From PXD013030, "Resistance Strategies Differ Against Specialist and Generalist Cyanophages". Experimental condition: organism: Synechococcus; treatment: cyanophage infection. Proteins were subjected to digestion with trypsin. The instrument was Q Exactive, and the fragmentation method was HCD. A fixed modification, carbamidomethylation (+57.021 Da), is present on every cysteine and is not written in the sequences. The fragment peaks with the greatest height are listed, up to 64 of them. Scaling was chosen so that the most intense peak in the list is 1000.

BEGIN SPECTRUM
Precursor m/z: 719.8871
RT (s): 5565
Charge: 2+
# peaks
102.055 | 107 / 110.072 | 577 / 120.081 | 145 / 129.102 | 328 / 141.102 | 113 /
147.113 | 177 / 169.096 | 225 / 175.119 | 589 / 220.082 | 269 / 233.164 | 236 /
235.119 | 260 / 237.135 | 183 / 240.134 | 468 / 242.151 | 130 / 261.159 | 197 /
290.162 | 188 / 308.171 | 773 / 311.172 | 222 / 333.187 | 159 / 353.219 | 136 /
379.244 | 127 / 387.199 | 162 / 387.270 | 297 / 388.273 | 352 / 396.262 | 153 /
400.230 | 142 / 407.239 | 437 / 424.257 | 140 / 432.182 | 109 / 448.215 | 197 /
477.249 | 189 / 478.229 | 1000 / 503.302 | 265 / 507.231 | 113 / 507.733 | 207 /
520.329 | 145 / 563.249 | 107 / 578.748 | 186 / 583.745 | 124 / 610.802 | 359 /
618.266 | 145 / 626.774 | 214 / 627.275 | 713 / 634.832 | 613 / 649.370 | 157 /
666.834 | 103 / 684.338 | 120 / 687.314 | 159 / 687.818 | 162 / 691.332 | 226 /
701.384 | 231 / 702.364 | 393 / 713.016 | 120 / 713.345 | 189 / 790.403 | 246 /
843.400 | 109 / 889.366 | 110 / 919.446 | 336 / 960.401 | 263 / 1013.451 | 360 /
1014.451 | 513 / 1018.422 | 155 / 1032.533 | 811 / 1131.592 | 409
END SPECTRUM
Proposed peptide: GIHVLEVKDDASR
How sure: 99%
Modifications: none
Calculated monoisotopic mass: 1437.7576 Da
Backbone bonds with an ion: 10 of 12
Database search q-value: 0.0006
Order taken from the database: G1-I2, A11-S12
Annotation:
102.055,imm(E)
110.072,imm(H)
175.119,y_1
290.162,b_3-H2O
308.171,b_3
333.187,y_3
379.244,a_4
407.239,b_4
448.215,y_4
520.329,b_5
563.249,y_5
634.832,y_11++
649.370,b_6
691.332,y_6
790.403,y_7
919.446,y_8
1032.533,y_9
1131.592,y_10